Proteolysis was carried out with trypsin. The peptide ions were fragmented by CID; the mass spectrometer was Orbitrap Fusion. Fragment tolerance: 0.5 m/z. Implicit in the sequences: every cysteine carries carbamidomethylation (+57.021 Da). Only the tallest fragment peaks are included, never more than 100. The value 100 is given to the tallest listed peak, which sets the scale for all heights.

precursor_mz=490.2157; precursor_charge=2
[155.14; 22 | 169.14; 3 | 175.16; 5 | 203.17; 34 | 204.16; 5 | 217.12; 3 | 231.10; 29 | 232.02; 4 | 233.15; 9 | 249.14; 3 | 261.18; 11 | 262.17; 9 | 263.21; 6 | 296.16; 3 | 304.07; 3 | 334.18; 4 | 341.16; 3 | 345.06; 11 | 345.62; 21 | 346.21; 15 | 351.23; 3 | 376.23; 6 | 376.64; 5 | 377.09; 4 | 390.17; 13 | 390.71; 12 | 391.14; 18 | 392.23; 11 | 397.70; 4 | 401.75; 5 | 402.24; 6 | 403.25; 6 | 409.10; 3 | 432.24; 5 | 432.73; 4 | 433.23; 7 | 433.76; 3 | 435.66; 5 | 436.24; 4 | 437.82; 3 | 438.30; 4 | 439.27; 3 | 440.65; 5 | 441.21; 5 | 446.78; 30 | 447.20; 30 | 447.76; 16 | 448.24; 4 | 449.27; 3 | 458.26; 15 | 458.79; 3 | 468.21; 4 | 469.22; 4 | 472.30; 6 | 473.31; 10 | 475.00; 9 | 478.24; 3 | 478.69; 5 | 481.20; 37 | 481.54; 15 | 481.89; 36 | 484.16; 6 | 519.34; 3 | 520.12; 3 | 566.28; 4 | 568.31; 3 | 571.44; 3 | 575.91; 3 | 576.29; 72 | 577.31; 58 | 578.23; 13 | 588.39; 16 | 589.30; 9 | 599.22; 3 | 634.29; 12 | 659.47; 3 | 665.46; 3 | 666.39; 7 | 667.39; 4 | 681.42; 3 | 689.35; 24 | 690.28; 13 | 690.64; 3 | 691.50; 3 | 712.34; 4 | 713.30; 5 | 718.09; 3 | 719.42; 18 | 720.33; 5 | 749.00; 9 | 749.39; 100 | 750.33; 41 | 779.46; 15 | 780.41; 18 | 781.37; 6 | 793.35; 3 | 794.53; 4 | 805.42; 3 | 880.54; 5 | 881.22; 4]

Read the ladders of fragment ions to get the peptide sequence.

The precursor at m/z 490.2157, charge 2+, has a neutral mass of 978.417 Da.

y series, reading in from the C-terminus, initial value water plus a proton (19.018):
y1 175.16: +156.14 = R
y2 262.17: +87.01 = S
y3 391.14: +128.97 = E
y4 577.31: +186.17 = W
y5 634.29: +56.98 = G
y6 749.39: +115.10 = D
Difference between MH+ and the last y ion: 230.03 = a gap that fits D + D, or E + T, or M + V (order open)

Starting from a proton (1.007), the b series reads from the N-terminus:
b2 231.10: +230.09 = a gap that fits D + D, or E + T, or M + V (order open)
b3 346.21: +115.11 = D
b 805.42: +459.21 = residues left unassigned
The last b ion falls 155.99 short of MH+ minus water, which corresponds to R

That gives <230.09>DGWESR; these steps do not settle the rest.

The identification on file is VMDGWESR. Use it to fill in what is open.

The gap of 230.09 is VM, calculated 230.109.
The whole peptide comes to 978.423 Da, against 978.417 measured.

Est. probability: 0.99
Identified fragments: y6 = 749.39 | y4 = 577.31 | y6 iso1 = 750.33 | precursor-H2O^2 = 481.20 | a2 = 203.17 | b2 = 231.10 | y3 = 391.14 | b3 = 346.21 | y4 iso1 = 578.23 | y5 = 634.29 | y2 = 262.17 | y1 = 175.16 | b7 = 805.42